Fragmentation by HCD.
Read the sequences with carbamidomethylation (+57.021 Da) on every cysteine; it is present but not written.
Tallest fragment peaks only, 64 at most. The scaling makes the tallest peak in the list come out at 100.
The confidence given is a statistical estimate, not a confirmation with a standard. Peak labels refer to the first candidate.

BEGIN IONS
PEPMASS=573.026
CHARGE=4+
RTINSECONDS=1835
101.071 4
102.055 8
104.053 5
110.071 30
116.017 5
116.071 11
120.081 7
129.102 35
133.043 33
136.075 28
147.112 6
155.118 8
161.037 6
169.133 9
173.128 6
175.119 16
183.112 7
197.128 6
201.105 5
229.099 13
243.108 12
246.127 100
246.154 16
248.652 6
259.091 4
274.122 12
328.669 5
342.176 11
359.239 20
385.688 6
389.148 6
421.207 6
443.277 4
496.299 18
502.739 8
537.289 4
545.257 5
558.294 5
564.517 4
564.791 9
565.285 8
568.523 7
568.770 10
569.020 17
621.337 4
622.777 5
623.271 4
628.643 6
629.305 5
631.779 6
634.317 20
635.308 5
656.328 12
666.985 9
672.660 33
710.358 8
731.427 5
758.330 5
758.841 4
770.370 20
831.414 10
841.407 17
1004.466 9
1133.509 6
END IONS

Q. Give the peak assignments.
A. y1+ +R 175.119 | y2+ +A 246.154 | y3+ +L 359.239 | y4+ +H 496.299 | y4++ 248.652 | y5+ +C 656.328 | y5++ 328.669 | y6+ +N 770.370 | y6++ 385.688 | y7+ +A 841.407 | y7++ 421.207 | y8+ +Y 1004.466 | y8++ 502.739 | y9+ +E 1133.509 | y10++ +E 631.779 | y16+++ 634.317 | y17+++ +D 672.660 | y18+++ +L 710.358 | b2+ +CL 274.122 | b3+ +D 389.148 | b7+ 831.414 | b14+++ 545.257 | y10-H2O++ 622.777 | y10-NH3++ 623.271 | a1+ 133.043 | a2+ 246.127 | parent-H2O++++ 568.523 | parent-NH3++++ 568.770 | int(PV-CO) 169.133 | int(PV) 197.128 | int(EE) 259.091 | imm. E 102.055 | imm. H 110.071 | imm. Y 136.075 | parent-NH3++++ M+1 569.020

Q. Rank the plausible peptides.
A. CLDGTRKPVEEYANCHLAR, probability 99%